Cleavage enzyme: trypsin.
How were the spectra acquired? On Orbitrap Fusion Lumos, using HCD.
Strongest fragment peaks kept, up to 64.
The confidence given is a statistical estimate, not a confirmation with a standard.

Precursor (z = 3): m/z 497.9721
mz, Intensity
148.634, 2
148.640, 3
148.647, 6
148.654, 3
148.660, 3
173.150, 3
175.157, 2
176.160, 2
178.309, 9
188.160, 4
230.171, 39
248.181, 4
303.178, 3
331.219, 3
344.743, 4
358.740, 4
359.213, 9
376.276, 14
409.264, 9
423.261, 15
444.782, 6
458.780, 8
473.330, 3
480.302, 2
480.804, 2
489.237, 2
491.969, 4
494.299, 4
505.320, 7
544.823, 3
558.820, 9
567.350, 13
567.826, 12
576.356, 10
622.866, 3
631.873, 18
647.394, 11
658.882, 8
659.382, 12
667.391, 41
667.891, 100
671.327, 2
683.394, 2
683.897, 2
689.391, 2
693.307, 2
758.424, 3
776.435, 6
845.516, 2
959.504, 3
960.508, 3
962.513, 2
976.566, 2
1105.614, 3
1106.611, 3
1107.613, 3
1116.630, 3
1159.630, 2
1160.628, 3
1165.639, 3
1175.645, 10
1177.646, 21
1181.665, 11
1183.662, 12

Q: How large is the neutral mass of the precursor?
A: It is 1490.894 Da, since (m/z − 1.00728) × 3 gives that value.

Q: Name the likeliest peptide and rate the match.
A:
* [TMT6plex]-EK[TMT6plex]EAAEK[TMT6plex]: 99%

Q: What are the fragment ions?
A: cleaved tag = 230.171 | b3 2+ = 423.261 | y1 = 376.276 | y6 2+ = 567.350 | y4 = 647.394 | y3 = 576.356 | b6 2+ = 558.820 | b1 = 359.213 | b4 2+ = 458.780 | y2 = 505.320 | y5 = 776.435 | b5 2+ = 494.299 | b2 2+ = 358.740 | precursor-H2O 3+ = 491.969 | a1 = 331.219 | y5-H2O = 758.424 | b6 = 1116.630 | b3 = 845.516

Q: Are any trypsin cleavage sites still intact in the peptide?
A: Cleavage was missed after K2, for a total of 1.

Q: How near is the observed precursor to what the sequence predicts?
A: The m/z should be 497.9710 in theory, so the error is +2.1 ppm.